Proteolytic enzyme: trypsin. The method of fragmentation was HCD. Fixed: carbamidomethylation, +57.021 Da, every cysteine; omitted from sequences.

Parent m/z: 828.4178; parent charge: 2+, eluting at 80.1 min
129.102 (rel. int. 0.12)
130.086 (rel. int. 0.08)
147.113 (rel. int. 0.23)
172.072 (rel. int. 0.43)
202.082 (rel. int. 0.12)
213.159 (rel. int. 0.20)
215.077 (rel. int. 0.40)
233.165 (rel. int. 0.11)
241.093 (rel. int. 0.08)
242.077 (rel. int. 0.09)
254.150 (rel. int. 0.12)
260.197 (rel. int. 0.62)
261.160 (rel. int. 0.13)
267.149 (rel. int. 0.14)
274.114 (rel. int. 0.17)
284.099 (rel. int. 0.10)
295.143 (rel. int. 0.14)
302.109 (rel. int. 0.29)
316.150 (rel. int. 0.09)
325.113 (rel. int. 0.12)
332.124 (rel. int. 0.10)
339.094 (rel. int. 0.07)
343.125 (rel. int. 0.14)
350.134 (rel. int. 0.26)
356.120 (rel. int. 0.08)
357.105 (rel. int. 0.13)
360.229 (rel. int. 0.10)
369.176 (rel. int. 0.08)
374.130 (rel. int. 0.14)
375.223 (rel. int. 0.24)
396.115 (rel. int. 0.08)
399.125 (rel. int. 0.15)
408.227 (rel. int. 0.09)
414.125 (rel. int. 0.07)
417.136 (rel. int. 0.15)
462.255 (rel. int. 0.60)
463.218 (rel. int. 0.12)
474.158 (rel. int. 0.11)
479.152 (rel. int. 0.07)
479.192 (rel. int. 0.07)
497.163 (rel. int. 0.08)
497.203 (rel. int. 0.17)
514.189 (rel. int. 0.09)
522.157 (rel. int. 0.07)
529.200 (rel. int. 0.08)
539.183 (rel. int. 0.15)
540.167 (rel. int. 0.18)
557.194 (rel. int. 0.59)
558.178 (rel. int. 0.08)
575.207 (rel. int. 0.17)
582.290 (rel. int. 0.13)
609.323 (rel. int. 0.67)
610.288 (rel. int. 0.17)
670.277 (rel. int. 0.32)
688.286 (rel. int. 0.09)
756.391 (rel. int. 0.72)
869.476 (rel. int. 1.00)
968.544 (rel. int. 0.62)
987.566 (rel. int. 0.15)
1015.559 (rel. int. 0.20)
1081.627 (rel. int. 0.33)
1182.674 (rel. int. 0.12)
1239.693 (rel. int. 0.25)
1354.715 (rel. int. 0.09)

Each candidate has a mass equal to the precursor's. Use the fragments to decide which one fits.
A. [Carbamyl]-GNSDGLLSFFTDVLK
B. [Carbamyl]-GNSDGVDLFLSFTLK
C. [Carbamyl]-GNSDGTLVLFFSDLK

Answer: C

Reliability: 0.99
Assigned peaks: 129.102: y1-18, 130.086: y1-17, 147.113: y1, 202.082: internal NS, 213.159: internal LV, 215.077: b2, 233.165: internal LF-28, 260.197: y2, 261.160: internal LF, 267.149: internal FF-28, 274.114: a3, 284.099: b3-18, 295.143: internal FF, 302.109: b3, 316.150: internal SDL, 332.124: internal FSD-18, 350.134: internal FSD, 360.229: internal VLF, 374.130: internal NSDG, 375.223: y3, 399.125: b4-18, 408.227: internal LFF, 417.136: b4, 462.255: y4, 463.218: internal FSDL, 474.158: b5, 497.203: internal FFSD, 557.194: b6-18, 558.178: b6-17, 575.207: b6, 609.323: y5, 670.277: b7-18, 688.286: b7, 756.391: y6, 869.476: y7, 968.544: y8, 1081.627: y9, 1182.674: y10, 1239.693: y11, 1354.715: y12